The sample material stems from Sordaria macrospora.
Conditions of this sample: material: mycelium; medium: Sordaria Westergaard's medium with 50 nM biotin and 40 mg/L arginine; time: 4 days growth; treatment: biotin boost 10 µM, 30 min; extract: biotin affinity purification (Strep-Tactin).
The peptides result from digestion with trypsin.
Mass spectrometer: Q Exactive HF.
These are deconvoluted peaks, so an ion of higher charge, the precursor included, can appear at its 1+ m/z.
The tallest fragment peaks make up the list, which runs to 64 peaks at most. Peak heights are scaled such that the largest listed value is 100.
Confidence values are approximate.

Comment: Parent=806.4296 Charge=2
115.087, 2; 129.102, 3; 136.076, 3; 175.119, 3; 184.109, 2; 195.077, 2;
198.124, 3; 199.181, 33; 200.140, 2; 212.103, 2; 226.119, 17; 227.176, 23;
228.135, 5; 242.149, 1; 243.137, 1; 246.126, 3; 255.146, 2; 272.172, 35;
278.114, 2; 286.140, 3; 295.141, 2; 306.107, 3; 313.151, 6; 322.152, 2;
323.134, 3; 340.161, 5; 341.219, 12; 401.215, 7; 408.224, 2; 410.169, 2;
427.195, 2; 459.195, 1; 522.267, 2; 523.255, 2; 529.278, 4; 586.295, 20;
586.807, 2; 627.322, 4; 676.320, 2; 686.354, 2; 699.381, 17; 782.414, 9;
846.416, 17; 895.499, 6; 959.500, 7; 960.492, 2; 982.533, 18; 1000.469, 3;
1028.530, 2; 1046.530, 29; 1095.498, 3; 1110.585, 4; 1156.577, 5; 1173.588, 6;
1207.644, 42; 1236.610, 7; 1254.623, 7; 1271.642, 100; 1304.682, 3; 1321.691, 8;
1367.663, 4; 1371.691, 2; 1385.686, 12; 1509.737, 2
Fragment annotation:
mz,ion
175.119,y1 +R
272.172,y2 +P
401.215,y3 +E
529.278,y4 +Q
586.295,y5 +G
699.381,y6 +L
846.416,y7 +M[Oxidation]
959.500,y8 +L
1046.530,y9 +S
1271.642,y11 +PQ
1385.686,y12 +N
227.176,b2 +LI
341.219,b3 +N
255.146,y2-NH3
782.414,y7-CH4SO
895.499,y8-CH4SO
982.533,y9-CH4SO
1028.530,y9-H2O
1110.585,y10-CH4SO
1156.577,y10-H2O
1207.644,y11-CH4SO
1254.623,y11-NH3
627.322,y11-H2O++
1321.691,y12-CH4SO
199.181,a2
184.109,int NP-CO
198.124,int PQ-CO
200.140,int IN-CO
212.103,int NP
226.119,int PQ
228.135,int IN
295.141,int PQS-H2O
313.151,int PQS
340.161,int NPQ
427.195,int NPQS
686.354,int PQSLM[Oxidation]L
Peptide: LINPQSLM[Oxidation]LGQEPR 99%
Elemental formula: C69H118N20O22S
Precursor mass error: -0.2 ppm
Share of listed intensity explained: 87%
Bonds covered: 11 of 13
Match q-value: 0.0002
Protein match: MPN domain-containing protein (SMACR_01502, A0A8S8ZL55)
Position in protein: 163-176
Taxon: Sordaria macrospora
Order taken from the database: P4-Q5